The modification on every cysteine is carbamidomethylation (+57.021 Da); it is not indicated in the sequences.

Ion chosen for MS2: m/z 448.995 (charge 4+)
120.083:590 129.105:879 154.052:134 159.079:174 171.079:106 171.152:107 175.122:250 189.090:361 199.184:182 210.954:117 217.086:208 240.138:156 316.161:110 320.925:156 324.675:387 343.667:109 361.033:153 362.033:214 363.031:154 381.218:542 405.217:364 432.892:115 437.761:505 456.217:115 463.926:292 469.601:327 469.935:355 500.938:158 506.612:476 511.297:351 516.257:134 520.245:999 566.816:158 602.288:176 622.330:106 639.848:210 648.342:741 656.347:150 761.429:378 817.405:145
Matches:
1) (ac)-KSEKEQFLLKDTER - 98%
Mods: acetylation on the N-terminus | Theoretical neutral mass: 1791.9367 Da | Source protein: EF-hand calcium-binding domain-containing protein 4B (CRACR2A, Q9BSW2)
Annotated peaks: 175.122 y1; 405.217 y3; 520.245 y4; 648.342 y5; 324.675 y5++; 761.429 y6; 381.218 y6++; 437.761 y7++; 511.297 y8++; 639.848 y10++; 469.601 y11+++; 316.161 y5-NH3++; 566.816 y9-NH3++; 240.138 b2-H2O; 189.090 int(SE-CO); 217.086 int(SE); 120.083 imm. F; 469.935 y11+++ M+1

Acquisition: The material is from Homo sapiens. MS/MS fragmentation: HCD.